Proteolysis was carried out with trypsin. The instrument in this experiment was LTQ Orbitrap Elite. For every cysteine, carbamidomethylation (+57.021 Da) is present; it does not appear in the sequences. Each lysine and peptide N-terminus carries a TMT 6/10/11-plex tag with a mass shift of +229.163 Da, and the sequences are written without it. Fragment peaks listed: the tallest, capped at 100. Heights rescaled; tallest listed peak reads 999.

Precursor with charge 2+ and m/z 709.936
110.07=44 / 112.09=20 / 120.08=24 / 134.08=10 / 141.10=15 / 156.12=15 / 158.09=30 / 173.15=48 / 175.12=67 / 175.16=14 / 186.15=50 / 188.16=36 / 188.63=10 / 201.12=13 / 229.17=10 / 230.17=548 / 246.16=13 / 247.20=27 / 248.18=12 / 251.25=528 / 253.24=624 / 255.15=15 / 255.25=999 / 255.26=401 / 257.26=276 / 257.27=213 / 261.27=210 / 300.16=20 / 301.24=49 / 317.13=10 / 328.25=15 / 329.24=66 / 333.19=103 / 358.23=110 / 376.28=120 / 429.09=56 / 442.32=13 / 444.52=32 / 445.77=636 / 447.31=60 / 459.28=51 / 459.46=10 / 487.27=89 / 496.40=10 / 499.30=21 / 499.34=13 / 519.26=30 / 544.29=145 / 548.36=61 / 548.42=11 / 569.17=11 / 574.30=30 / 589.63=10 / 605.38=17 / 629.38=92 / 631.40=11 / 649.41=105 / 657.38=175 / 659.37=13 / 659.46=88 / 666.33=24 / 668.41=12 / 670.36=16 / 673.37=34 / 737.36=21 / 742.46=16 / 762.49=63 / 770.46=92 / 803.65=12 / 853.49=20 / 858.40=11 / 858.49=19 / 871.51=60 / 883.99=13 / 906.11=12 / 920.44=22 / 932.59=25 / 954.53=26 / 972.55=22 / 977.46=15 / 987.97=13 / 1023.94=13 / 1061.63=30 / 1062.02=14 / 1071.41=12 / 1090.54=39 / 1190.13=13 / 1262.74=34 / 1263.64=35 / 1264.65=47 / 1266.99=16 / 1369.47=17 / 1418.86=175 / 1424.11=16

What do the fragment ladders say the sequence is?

From precursor m/z 709.936 and charge 2+, the neutral mass comes to 1417.857 Da.

Reading the y ions from the C-terminus, with water plus a proton (19.018) as the start:
y1 376.28: +357.26 = K(+229.16)
y2 447.31: +71.03 = A
y3 548.36: +101.05 = T
y4 649.41: +101.05 = T
y5 762.49: +113.08 = L/I
y7 932.59: +170.10 = possibly A + V, or G + L/I (order not shown)
MH+ - last y ion: 486.27 = possibly A + W, or E + Q, after taking off the terminal +229.16 (order not shown)

b ions in order from the N-terminus, measured from a proton (1.007):
b1 358.23: +357.22 = Q with the terminal +229.16
b2 487.27: +129.04 = E
b3 544.29: +57.02 = G
b4 657.38: +113.09 = L/I
b5 770.46: +113.08 = L/I
b6 871.51: +101.05 = T
b7 972.55: +101.04 = T
Gap between the last b ion and the whole peptide (MH+, less water): 428.30 = possibly A + K(+229.16) (order not shown)

The match is the peptide QEGIITTAK. Its calculated mass is 1417.855 Da. These steps cannot tell L from I.

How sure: confident
Matched peaks: tag ion 230.17, b1 358.23, y1 376.28, y2 447.31, a2 459.28, b2 487.27, b3 544.29, y3 548.36, a4 629.38, y4-H2O 631.40, y4 649.41, b4 657.38, a5 742.46, y5 762.49, b5 770.46, b6-H2O 853.49, b6 871.51, y7 932.59, b7 972.55, prec 1418.86
Probably mixed in: VIGSGTNLDSAR, 2+, precursor 709.90. Ions: y1 175.12, y2 246.16, y3 333.19, b2 442.32, b3 499.34, b7 858.49, y9 920.44, y10 977.46